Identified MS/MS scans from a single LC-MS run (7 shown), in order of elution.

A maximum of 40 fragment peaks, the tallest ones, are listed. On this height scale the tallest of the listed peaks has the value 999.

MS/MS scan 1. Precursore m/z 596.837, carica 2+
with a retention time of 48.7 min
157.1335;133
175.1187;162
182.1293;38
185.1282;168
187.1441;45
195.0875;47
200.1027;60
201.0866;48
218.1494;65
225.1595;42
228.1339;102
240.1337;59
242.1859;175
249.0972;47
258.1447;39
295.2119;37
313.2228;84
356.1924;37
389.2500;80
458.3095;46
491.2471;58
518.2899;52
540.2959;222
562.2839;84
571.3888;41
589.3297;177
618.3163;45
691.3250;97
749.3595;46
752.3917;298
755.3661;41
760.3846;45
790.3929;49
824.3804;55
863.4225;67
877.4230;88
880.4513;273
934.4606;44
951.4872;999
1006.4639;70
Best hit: LKAQYAETIR
Reliability: firm, 99%
Modifications: none
Matched intensity: 65%
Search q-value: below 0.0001
Assignments: 175.1187: y1 | 200.1027: internal-AQ | 201.0866: internal-AE | 225.1595: b2-NH3 | 242.1859: b2 | 295.2119: b3-H2O | 313.2228: b3 | 389.2500: y3 | 518.2899: y4 | 540.2959: y9^2 | 589.3297: y5 | 752.3917: y6 | 863.4225: y7-NH3 | 880.4513: y7 | 934.4606: y8-NH3 | 951.4872: y8
Likely interfering peptide: LAESVEASADAK [z=2] - 185.1282: b2 | 218.1494: y2 | 491.2471: y5 | 562.2839: y6 | 691.3250: y7 | 790.3929: y8 | 877.4230: y9 | 1006.4639: y10

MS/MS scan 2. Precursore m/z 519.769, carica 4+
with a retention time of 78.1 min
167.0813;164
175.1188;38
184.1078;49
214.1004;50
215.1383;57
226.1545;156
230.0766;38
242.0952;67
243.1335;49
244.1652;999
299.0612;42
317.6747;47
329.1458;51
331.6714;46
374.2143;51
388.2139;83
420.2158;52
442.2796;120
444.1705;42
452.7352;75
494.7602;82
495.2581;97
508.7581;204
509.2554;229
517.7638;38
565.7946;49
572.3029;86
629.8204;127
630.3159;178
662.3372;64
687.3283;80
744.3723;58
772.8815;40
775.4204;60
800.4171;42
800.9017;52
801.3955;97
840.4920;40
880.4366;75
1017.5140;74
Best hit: QMIGDRPVHIEIDGGVDPK
Reliability: good, 90%
Modifications: none
Matched intensity: 68%
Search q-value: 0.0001
Assignments: 215.1383: internal-IE-CO | 226.1545: y2-H2O | 230.0766: internal-DGG | 242.0952: b2-H2O | 243.1335: internal-IE | 244.1652: y2 | 329.1458: internal-DGGV | 508.7581: b9-H2O^2 | 509.2554: b9-NH3^2 | 517.7638: b9^2 | 565.7946: b10-NH3^2 | 572.3029: y6 | 629.8204: b11-H2O^2 | 630.3159: b11-NH3^2 | 687.3283: y7 | 744.3723: b13-NH3^2 | 772.8815: b14-NH3^2 | 800.4171: y8 | 800.9017: b15-H2O^2 | 801.3955: b15-NH3^2 | 880.4366: b8-NH3

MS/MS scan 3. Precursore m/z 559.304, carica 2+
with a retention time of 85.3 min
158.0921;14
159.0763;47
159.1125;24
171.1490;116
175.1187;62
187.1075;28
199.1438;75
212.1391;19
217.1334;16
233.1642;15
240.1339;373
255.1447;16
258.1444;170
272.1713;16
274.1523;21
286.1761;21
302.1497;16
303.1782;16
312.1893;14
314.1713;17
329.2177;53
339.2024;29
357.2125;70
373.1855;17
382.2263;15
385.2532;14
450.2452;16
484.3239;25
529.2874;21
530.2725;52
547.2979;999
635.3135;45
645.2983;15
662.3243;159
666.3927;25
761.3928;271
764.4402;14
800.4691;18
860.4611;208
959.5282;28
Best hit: ASVVVDPFGAR
Reliability: firm, 99%
Modifications: none
Matched intensity: 91%
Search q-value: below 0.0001
Assignments: 158.0921: y1-NH3 | 159.0763: b2 | 159.1125: internal-SV-CO | 171.1490: internal-VV-CO | 175.1187: y1 | 187.1075: internal-SV | 199.1438: internal-VV | 240.1339: b3-H2O | 258.1444: b3 | 274.1523: y5^2 | 286.1761: internal-SVV | 302.1497: internal-PFG | 303.1782: y3 | 314.1713: internal-VVD | 329.2177: a4 | 339.2024: b4-H2O | 357.2125: b4 | 373.1855: internal-PFGA | 450.2452: y4 | 530.2725: y5-NH3 | 547.2979: y5 | 645.2983: y6-NH3 | 662.3243: y6 | 761.3928: y7 | 860.4611: y8 | 959.5282: y9

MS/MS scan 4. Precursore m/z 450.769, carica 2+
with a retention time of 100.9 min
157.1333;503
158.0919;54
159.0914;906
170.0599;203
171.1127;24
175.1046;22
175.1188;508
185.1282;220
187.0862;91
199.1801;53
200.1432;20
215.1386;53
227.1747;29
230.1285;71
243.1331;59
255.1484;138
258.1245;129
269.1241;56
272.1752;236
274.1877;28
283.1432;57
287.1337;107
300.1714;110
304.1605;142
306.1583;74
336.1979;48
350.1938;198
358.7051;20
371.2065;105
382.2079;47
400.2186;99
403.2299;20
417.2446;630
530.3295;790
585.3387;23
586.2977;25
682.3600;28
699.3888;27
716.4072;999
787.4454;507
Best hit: LAWLLER
Reliability: firm, 99%
Modifications: none
Matched intensity: 88%
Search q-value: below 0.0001
Assignments: 157.1333: a2 | 158.0919: y1-NH3 | 159.0914: imm W | 175.1188: y1 | 185.1282: b2 | 199.1801: internal-LL-CO | 215.1386: internal-LE-CO | 227.1747: internal-LL | 230.1285: internal-AW-CO | 243.1331: internal-LE | 258.1245: internal-AW | 272.1752: internal-WL-CO | 287.1337: y2-NH3 | 300.1714: internal-WL | 304.1605: y2 | 350.1938: y5-NH3^2 | 358.7051: y5^2 | 371.2065: b3 | 400.2186: y3-NH3 | 417.2446: y3 | 530.3295: y4 | 716.4072: y5 | 787.4454: y6

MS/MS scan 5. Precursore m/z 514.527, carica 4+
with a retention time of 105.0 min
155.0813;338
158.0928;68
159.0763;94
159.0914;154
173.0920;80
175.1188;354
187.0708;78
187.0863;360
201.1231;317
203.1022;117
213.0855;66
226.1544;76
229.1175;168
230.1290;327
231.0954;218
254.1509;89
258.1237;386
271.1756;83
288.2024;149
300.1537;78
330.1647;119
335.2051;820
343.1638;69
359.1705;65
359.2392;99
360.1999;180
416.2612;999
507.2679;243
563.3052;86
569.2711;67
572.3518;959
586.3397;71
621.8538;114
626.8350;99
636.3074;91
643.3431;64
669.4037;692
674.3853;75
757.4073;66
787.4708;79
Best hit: AWTEVLDKAETAAPGVGALR
Reliability: good, 90%
Modifications: none
Matched intensity: 78%
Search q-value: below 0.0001
Assignments: 155.0813: internal-PG | 158.0928: y1-NH3 | 159.0914: imm W | 173.0920: internal-TA | 175.1188: y1 | 201.1231: internal-EV-CO | 203.1022: internal-TE-CO | 213.0855: internal-TE-H2O | 229.1175: internal-EV | 230.1290: a2 | 231.0954: internal-TE | 254.1509: internal-PGV | 258.1237: b2 | 271.1756: y2-NH3 | 288.2024: y2 | 330.1647: internal-TEV | 335.2051: y7^2 | 359.1705: b3 | 359.2392: y3 | 416.2612: y4 | 569.2711: b5-H2O | 572.3518: y6 | 669.4037: y7

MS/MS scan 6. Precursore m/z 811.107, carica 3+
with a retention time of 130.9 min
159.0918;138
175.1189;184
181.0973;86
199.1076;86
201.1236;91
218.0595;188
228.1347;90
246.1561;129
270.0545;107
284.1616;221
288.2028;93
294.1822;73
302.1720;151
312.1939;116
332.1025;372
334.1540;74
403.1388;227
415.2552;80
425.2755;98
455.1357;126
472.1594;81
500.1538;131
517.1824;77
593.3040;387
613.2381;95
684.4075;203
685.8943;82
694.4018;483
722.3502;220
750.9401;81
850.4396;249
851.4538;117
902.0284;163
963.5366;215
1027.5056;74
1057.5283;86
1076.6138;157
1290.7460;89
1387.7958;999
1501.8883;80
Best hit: C[Carbamidomethyl]GNANLTSLIPTLLLKEPYASR
Reliability: firm, 99%
Modifications: carbamidomethylation on C1
Matched intensity: 78%
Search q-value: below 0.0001
Assignments: 175.1189: y1 | 181.0973: internal-PT-H2O | 199.1076: internal-PT | 201.1236: internal-SL | 218.0595: b2 | 228.1347: internal-NL | 284.1616: internal-LTS-H2O | 294.1822: internal-IPT-H2O | 302.1720: internal-LTS | 312.1939: internal-IPT | 332.1025: b3 | 403.1388: b4 | 415.2552: internal-LTSL | 425.2755: internal-LIPT | 500.1538: b5-NH3 | 517.1824: b5 | 593.3040: y5 | 613.2381: b6-NH3 | 685.8943: y12-NH3^2 | 694.4018: y12^2 | 722.3502: y6 | 750.9401: y13^2 | 850.4396: y7 | 963.5366: y8 | 1076.6138: y9 | 1290.7460: y11 | 1387.7958: y12

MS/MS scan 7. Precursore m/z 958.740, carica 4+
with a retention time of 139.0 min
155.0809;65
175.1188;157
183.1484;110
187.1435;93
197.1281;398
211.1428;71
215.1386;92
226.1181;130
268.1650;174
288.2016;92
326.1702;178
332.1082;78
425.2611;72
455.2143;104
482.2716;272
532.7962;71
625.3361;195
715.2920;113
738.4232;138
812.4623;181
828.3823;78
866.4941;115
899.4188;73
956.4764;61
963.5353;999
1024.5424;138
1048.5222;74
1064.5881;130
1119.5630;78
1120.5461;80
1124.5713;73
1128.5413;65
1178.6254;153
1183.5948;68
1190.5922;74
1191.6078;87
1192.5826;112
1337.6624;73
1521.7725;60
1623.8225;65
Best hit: LTAPLDEMEIKPSPQFIDALTDDLNTPGAIAELHR
Reliability: good, 90%
Modifications: none
Matched intensity: 71%
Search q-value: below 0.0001
Assignments: 155.0809: internal-PG | 175.1188: y1 | 183.1484: internal-PL-CO | 187.1435: a2 | 197.1281: b2-H2O | 211.1428: internal-PL | 215.1386: b2 | 226.1181: internal-PQ | 268.1650: b3-H2O | 326.1702: internal-PLD | 332.1082: internal-TDD | 425.2611: y3 | 455.2143: internal-PLDE | 482.2716: y9^2 | 532.7962: y10^2 | 625.3361: y5 | 715.2920: internal-PLDEME | 738.4232: y6 | 963.5353: y9 | 1064.5881: y10 | 1178.6254: y11 | 1521.7725: y14

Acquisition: Species in the dataset: Alteromonas macleodii and Ruegeria pomeroyi DSS-3. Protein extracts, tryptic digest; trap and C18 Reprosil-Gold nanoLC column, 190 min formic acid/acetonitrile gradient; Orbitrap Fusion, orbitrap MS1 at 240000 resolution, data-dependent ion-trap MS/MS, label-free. The sample: strain: DSS-3; material: cells; medium: acetate. Proteins were subjected to digestion with trypsin. The mass spectrometer used for acquisition was Orbitrap Fusion.